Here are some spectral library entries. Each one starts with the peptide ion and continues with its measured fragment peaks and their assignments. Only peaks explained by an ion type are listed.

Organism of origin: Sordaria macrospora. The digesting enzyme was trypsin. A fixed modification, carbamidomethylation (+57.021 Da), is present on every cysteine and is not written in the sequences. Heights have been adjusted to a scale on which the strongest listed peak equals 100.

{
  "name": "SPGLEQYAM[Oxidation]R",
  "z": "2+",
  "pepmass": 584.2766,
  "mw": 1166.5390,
  "mz": [86.097, 102.056, 127.087, 136.076, 143.118, 155.082, 157.097, 171.113, 175.119, 185.092, 215.139, 224.103, 240.097, 242.113, 243.135, 258.108, 258.155, 268.165, 322.154, 327.202, 329.192, 337.188, 355.196, 393.191, 397.210, 466.227, 484.239, 492.254, 508.761, 525.268, 540.760, 552.276, 556.255, 612.300, 620.315, 667.285, 684.312, 749.356, 795.340, 813.355, 862.441, 919.461, 926.443, 983.464],
  "i": [22, 2, 5, 6, 18, 34, 70, 9, 14, 45, 6, 16, 4, 79, 5, 3, 4, 16, 5, 43, 12, 8, 19, 20, 12, 7, 10, 22, 43, 2, 66, 12, 35, 3, 46, 3, 43, 100, 6, 75, 30, 82, 16, 66],
  "annotation": ["immonium L/I", "immonium E", "internal PG-CO", "immonium Y", "internal GL-CO", "internal PG", "a2", "internal GL", "y1", "b2", "internal LE-CO", "b3-H2O", "internal EQ-H2O", "b3", "internal LE", "internal EQ", "y2-CH4SO", "internal PGL", "y2", "a4", "y3-CH4SO", "b4-H2O", "b4", "y3", "internal PGLE", "b5-H2O", "b5", "y4-CH4SO", "y9-CH4SO^2", "internal PGLEQ", "y9^2", "precursor-CH4SO^2", "y4", "b6", "y5-CH4SO", "y5-NH3", "y5", "y6-CH4SO", "y6-H2O", "y6", "y7-CH4SO", "y8-CH4SO", "y7", "y8"]
}
Reliability: 0.99

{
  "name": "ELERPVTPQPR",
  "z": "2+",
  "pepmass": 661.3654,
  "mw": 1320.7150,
  "mz": [102.055, 112.087, 175.119, 197.129, 215.139, 225.123, 243.135, 254.162, 255.145, 272.172, 354.166, 397.729, 475.782, 480.257, 497.284, 510.264, 528.281, 596.842, 598.330, 652.359, 724.406, 794.452, 807.434, 825.447, 933.523, 1050.560, 1062.575, 1147.621],
  "i": [3, 2, 2, 3, 12, 3, 3, 2, 26, 11, 2, 4, 20, 3, 8, 3, 19, 29, 6, 100, 3, 66, 4, 11, 4, 30, 4, 4],
  "annotation": ["a1", "immonium R-NH3", "y1", "internal PV", "a2", "b2-H2O", "b2", "y2-H2O", "y2-NH3", "y2", "b3-H2O", "y7^2", "y8^2", "y4-NH3", "y4", "b4-H2O", "b4", "y10^2", "y5", "precursor-H2O^2", "b6", "y7", "b7-H2O", "b7", "y8-NH3", "b9", "y9-NH3", "b10"]
}
Reliability: 0.99

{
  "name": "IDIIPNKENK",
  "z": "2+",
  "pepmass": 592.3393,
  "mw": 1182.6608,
  "mz": [84.081, 86.097, 129.103, 130.086, 147.113, 199.180, 201.124, 212.102, 227.175, 229.118, 261.155, 314.206, 340.198, 342.202, 365.197, 372.189, 390.198, 421.739, 469.241, 518.292, 535.794, 583.281, 632.331, 711.376, 712.362, 729.388, 825.440, 842.473, 955.560, 1070.572],
  "i": [3, 63, 5, 2, 4, 8, 6, 2, 2, 20, 4, 5, 4, 38, 6, 1, 1, 2, 8, 4, 3, 4, 3, 8, 10, 100, 1, 14, 5, 4],
  "annotation": ["immonium K-NH3", "immonium L/I", "y1-H2O", "y1-NH3", "y1", "internal II-CO", "a2", "internal PN", "internal II", "b2", "y2", "a3", "internal PNK", "b3", "y6^2", "y3-H2O", "y3", "y7^2", "internal PNKE", "y4", "y9^2", "internal PNKEN", "y5", "y6-H2O", "y6-NH3", "y6", "y7-NH3", "y7", "y8", "y9"]
}
Reliability: 0.99

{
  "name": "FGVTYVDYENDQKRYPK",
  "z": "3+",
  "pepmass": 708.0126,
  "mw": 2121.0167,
  "mz": [147.111, 173.128, 177.102, 201.123, 205.097, 226.155, 237.123, 240.134, 244.165, 258.144, 265.118, 304.165, 346.176, 364.186, 378.168, 387.203, 405.214, 407.228, 479.213, 563.329, 662.325, 691.417, 719.838, 768.878, 802.450, 819.485, 900.930, 959.458, 979.465, 987.979, 1048.551, 1177.582, 1340.659, 1438.648, 1455.680, 1537.737, 1554.740, 1700.784, 1717.814, 1801.839, 1818.860],
  "i": [3, 4, 14, 8, 54, 4, 26, 6, 15, 7, 18, 10, 4, 4, 4, 7, 4, 6, 3, 15, 5, 7, 8, 3, 2, 23, 7, 4, 7, 9, 9, 17, 65, 3, 69, 15, 73, 15, 64, 24, 100],
  "annotation": ["y1", "internal VT-CO", "a2", "internal VT", "b2", "y2-H2O", "internal TY-CO", "internal GVT-H2O", "y2", "internal GVT", "internal TY", "b3", "internal VTY-H2O", "internal VTY", "internal YVD", "b4-H2O", "b4", "y3", "internal TYVD", "y4", "y10-NH3^2", "y5", "y11-NH3^2", "y12-H2O^2", "y6-NH3", "y6", "y14-H2O^2", "y15^2", "b16-H2O^2", "y16^2", "y8", "y9", "y10", "y11-NH3", "y11", "y12-NH3", "y12", "y13-NH3", "y13", "y14-NH3", "y14"]
}
Reliability: 0.99